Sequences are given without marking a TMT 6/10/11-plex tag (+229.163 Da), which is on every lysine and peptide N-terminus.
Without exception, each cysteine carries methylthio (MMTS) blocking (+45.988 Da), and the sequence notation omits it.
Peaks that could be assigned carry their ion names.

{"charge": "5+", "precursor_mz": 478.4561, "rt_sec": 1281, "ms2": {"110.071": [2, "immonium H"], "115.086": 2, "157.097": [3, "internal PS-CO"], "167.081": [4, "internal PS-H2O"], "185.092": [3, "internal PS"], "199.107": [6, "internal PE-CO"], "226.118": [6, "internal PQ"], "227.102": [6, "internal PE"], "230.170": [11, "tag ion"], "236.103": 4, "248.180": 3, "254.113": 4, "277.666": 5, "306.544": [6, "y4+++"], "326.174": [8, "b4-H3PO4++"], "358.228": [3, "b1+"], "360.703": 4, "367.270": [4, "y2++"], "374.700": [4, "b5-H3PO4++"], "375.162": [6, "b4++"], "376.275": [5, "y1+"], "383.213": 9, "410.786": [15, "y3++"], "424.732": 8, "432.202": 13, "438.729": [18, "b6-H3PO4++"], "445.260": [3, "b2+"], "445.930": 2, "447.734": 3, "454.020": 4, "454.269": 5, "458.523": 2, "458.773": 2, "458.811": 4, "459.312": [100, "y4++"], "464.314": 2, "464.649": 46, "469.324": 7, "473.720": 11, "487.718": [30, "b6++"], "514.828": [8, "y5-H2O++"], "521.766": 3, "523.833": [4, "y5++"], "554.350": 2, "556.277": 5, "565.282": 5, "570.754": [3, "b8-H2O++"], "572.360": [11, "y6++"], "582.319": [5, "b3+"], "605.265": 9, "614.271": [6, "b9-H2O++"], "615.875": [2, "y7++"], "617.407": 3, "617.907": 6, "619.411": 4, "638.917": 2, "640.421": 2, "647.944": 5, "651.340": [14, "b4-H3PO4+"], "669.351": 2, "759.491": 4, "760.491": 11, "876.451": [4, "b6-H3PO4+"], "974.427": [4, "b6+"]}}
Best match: QSHS(ph)PQPSSPEPSKK [0.99]
Mods: phosphorylation on S4; Molecular formula: C92[13C]12H170N24[15N]3O34P; Theoretical neutral mass: 2387.2455 Da; Precursor error: -0.6 ppm; Intensity explained: 60%; Cleavages seen: 12 of 14; Source protein: Junctophilin-1 (Jph1, Q9ET80); Location: 472-486

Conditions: Sample source (organism): Mus musculus. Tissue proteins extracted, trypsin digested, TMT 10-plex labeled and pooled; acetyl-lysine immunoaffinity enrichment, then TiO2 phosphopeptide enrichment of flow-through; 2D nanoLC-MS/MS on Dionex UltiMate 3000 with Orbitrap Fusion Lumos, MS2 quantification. Experimental condition: strain: C57BL/6J; material: quadriceps muscle; extract: TiO2 phosphopeptide enrichment (acetyl-lysine flow-through); sex: female; mixed groups: young, aged, aged + Corylin, pooled reference. Proteolytic enzyme: trypsin. Data were collected on Orbitrap Fusion Lumos.